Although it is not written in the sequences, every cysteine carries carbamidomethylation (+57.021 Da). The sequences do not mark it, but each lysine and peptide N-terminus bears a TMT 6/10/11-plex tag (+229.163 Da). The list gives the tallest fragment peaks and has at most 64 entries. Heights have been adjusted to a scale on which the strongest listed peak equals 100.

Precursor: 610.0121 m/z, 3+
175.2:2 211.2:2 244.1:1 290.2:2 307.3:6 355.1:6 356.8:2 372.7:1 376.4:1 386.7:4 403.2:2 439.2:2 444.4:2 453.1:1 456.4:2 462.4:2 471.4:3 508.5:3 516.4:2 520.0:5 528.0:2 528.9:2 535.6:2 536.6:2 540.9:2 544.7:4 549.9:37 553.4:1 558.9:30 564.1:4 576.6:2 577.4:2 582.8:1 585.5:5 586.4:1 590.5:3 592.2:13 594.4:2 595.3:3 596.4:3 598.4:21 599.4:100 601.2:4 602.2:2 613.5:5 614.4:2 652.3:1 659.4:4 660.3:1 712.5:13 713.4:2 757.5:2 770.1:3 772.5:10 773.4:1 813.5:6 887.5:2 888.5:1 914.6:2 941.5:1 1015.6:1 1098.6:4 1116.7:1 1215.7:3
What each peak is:
mz,ion
403.2,y3 +LDR
516.4,y4 +L
613.5,y5 +P
307.3,y5^2
712.5,y6 +V
813.5,y7 +T
528.9,y9^2 +DQ
659.4,b4
772.5,b5 +I
887.5,b6 +D
1015.6,b7 +Q
508.5,b7^2
1116.7,b8 +T
558.9,b8^2
1215.7,b9 +V
770.1,b12^2 +PLL
595.3,y5-H2O
596.4,y5-NH3
520.0,y9-H2O^2
1098.6,b8-H2O
549.9,b8-H2O^2
599.4,b9-H2O^2
614.4,y5 isotope
660.3,b4 isotope
773.4,b5 isotope
888.5,b6 isotope
Suggested sequence: IQMGIDQTVPLLDR (high)
Elemental formula: C77[13C]4H139N20[15N]O24S; Calculated mass: 1827.0127 Da; Mass error: +1.0 ppm; Share of listed intensity explained: 69%; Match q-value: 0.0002; Protein match: BLOC-1-related complex subunit 5 (BORCS5, Q969J3); Location: 159-172; Taxon: Homo sapiens

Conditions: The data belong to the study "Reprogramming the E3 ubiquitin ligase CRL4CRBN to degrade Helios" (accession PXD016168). Origin (species): Homo sapiens. Sample details: run type: fraction series; strain: Jurkat; material: cells; health: T-cell acute lymphoblastic leukemia cell line; time: 4 hours; tmt channels: vehicle (DMSO) x3, ALV1 1 µM, ALV2 1 µM; fraction: 7. The proteins were cleaved with trypsin. The peptide ions were fragmented by CID; the mass spectrometer was Orbitrap Fusion Lumos. Fragment m/z values are accurate only to about 0.5.